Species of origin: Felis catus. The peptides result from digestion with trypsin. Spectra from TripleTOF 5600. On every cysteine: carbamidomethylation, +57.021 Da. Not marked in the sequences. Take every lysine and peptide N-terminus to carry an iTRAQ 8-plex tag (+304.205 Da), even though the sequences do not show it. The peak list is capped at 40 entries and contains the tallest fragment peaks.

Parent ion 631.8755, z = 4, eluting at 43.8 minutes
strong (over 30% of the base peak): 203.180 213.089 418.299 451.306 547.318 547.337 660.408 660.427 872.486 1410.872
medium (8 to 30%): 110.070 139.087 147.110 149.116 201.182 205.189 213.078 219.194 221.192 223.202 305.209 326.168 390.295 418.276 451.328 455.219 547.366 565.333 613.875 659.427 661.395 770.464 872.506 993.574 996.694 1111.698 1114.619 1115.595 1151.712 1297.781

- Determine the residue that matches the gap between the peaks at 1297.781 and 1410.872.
  The gap is 113.091, which matches leucine or isoleucine (L/I), residue mass 113.084.

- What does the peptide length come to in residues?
  14 residues long.

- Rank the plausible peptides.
  LEIPDLELADDLKK (confidence 0.99)

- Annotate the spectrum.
  y3 +LKK = 996.694; y5^2 +DD = 613.875; y6 +A = 1297.781; y7 +L = 1410.872; y8^2 +E = 770.464; b1 +L = 418.299; b2 +E = 547.337; b3 +I = 660.427; b5 +PD = 872.506; b7 +LE = 1114.619; y4-H2O^2 = 547.366; a1 = 390.295; internal-IPD = 326.168; cleaved tag = 305.209

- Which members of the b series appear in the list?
  b1, b2, b3, b5 and b7.

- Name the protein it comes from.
  Titin (TTN, A0ABI8A553), residues 31584 to 31597.

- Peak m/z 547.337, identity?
  Ion: b2. m/z: 547.337. Corresponds to the first 2 residues (LE), charge 1+.